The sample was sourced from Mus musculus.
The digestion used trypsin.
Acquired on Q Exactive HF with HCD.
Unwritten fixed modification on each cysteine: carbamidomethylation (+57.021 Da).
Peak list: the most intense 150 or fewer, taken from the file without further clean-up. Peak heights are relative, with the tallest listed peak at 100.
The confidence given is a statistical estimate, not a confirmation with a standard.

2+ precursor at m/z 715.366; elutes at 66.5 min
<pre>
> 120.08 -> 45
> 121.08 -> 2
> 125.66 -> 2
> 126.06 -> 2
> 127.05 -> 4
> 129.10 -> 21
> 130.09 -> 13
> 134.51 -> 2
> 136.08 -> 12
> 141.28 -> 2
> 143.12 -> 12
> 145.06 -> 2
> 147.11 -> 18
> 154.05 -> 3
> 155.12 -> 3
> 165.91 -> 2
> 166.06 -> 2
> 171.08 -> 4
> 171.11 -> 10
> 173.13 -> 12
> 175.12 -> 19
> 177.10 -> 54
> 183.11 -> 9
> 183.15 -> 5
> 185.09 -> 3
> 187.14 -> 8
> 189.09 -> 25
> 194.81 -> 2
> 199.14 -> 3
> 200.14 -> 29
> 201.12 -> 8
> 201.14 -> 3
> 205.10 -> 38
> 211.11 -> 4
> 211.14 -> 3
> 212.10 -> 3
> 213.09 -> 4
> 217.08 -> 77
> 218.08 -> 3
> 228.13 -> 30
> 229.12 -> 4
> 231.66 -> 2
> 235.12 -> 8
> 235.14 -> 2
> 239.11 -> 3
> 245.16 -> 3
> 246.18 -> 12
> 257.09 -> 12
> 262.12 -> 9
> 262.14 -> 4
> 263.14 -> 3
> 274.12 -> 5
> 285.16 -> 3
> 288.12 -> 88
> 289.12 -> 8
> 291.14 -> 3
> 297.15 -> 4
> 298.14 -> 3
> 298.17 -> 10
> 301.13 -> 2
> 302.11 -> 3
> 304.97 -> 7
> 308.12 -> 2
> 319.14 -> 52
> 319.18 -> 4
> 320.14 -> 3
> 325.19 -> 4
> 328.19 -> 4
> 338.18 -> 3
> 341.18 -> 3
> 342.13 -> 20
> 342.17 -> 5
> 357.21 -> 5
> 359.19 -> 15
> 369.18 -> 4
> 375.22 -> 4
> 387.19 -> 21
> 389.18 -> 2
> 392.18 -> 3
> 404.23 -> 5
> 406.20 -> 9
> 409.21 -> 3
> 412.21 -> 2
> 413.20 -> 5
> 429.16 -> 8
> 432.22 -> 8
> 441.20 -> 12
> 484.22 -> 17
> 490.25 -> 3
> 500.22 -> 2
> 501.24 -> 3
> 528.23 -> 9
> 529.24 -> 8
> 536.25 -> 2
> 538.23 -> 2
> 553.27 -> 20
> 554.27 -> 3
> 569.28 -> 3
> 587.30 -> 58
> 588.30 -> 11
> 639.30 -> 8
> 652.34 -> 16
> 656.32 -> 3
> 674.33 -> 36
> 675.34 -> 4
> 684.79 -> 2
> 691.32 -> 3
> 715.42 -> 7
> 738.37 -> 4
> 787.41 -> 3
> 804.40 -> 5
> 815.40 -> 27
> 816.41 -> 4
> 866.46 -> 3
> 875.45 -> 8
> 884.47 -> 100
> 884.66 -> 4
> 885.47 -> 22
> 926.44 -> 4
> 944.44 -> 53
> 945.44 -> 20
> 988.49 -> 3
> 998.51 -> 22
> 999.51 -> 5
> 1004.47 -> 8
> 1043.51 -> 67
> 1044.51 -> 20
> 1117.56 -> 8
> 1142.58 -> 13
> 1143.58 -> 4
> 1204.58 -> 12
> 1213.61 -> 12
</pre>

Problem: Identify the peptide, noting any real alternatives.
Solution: GFNLNPLSPDEVK, 0.99

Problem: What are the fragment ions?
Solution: imm. F (120.08) | imm. F isotope (121.08) | y1-H2O (129.10) | y1-NH3 (130.09) | y1 (147.11) | a2 (177.10) | b2 (205.10) | y2 (246.18) | a3 (291.14) | int(PLS) (298.17) | b3-H2O (301.13) | b3-NH3 (302.11) | b3 (319.14) | b3 isotope (320.14) | int(LNP) (325.19) | int(PDE) (342.13) | y3-H2O (357.21) | y3 (375.22) | a4 (404.23) | int(NPLS) (412.21) | int(LSPD) (413.20) | int(SPDE) (429.16) | b4 (432.22) | int(PDEV) (441.20) | y4 (490.25) | y5-H2O (569.28) | y5 (587.30) | y5 isotope (588.30) | int(PLSPDE) (639.30) | y6-H2O (656.32) | y6 (674.33) | y6 isotope (675.34) | y7 (787.41) | y8-H2O (866.46) | y8 (884.47) | y8 isotope (885.47) | y9 (998.51) | y9 isotope (999.51)
Probable second peptide in the scan: SEAVVEYVFSGSR, charge 2, m/z 715.35; its peaks: y1 (175.12) | b2 (217.08) | b3 (288.12) | b4 (387.19) | y4 (406.20) | y5 (553.27) | y6 (652.34) | y7 (815.40) | y8 (944.44) | y9 (1043.51) | y10 (1142.58) | y11 (1213.61)